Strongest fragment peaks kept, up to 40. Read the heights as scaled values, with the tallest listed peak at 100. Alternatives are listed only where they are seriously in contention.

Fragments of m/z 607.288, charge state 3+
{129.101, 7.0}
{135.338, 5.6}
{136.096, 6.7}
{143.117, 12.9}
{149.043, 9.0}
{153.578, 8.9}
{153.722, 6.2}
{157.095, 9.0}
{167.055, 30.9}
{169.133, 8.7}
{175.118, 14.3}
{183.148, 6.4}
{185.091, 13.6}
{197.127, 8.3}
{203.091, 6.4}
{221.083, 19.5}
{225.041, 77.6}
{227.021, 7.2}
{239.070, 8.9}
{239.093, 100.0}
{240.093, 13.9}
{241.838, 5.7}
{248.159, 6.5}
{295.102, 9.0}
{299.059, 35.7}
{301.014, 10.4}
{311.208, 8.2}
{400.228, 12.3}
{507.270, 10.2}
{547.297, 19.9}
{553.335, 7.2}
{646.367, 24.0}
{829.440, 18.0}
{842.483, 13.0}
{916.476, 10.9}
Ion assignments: y1 at 175.118; y3 at 400.228; y4 at 547.297; y5 at 646.367; y7 at 842.483; a2 at 143.117
Match: GLASEEM[+15.9949]DEPVVFPQR
Estimated confidence: 90%
Other contenders: nothing close
Modifications: oxidation on M7 | Formula: C78H122N20O28S | Monoisotopic mass: 1818.8458 Da | Share of listed intensity explained: 17% | Bonds covered: 5 of 15 | Organism: Nitrospira moscoviensis | Order taken from the database: G1-E9, P10-V11, P14-Q15

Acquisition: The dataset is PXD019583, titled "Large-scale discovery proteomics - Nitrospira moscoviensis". Material from Nitrospira moscoviensis was analysed. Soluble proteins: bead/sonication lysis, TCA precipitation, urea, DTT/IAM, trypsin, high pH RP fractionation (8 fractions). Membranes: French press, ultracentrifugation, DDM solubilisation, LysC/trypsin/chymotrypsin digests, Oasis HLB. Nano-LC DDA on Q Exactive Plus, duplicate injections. The sample: run type: fraction series; strain: M-1; genome: NZ_CP011801.1; material: cells; medium: NOB mineral salts medium with nitrite; setting: membrane bioreactor, steady state; extract: soluble protein fraction, high pH reversed-phase fractionated; fraction: high pH fraction 2. The peptides result from digestion with trypsin.